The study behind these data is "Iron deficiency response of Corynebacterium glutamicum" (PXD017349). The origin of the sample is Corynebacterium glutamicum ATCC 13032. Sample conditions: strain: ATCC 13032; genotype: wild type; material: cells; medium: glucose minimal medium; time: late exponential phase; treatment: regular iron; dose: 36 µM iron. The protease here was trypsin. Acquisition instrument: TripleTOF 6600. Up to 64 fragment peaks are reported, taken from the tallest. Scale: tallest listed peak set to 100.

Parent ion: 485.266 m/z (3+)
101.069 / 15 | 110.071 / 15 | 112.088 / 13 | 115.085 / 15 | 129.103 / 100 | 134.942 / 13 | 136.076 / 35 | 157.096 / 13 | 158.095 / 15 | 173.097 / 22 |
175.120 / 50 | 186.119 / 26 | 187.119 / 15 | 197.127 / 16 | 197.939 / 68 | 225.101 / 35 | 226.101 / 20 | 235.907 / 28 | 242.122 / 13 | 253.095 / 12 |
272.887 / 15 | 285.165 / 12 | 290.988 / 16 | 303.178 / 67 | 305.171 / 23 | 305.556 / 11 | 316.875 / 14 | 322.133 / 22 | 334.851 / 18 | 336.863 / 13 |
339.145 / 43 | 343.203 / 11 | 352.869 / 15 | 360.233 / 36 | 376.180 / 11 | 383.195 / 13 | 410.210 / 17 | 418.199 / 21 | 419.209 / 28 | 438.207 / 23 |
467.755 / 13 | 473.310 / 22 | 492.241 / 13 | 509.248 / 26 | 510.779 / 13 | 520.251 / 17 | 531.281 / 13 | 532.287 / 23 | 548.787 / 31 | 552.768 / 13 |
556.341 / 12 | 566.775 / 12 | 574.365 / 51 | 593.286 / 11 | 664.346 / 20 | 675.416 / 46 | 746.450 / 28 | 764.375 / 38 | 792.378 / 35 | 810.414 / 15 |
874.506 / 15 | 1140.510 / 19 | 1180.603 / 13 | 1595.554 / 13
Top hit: SHNVAAQATTLGKR
Probability: 99%
PTMs: none | Calculated monoisotopic mass: 1452.7797 Da | Matched intensity: 28% | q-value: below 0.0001 | Protein: Adenylosuccinate lyase (Cgl2598, Q8NMH5) | Residues: 150-163 | Measured neutral mass: 1452.776 Da | Order taken from the database: S1-H2, T10-L11, G12-K13
Annotated peaks:
mz,ion
175.120,y1
360.233,y3
574.365,y5
675.416,y6
746.450,y7
874.506,y8
225.101,b2
339.145,b3
438.207,b4
509.248,b5
158.095,y1-NH3
343.203,y3-NH3
110.071,Imm-H
112.088,Imm-R-NH3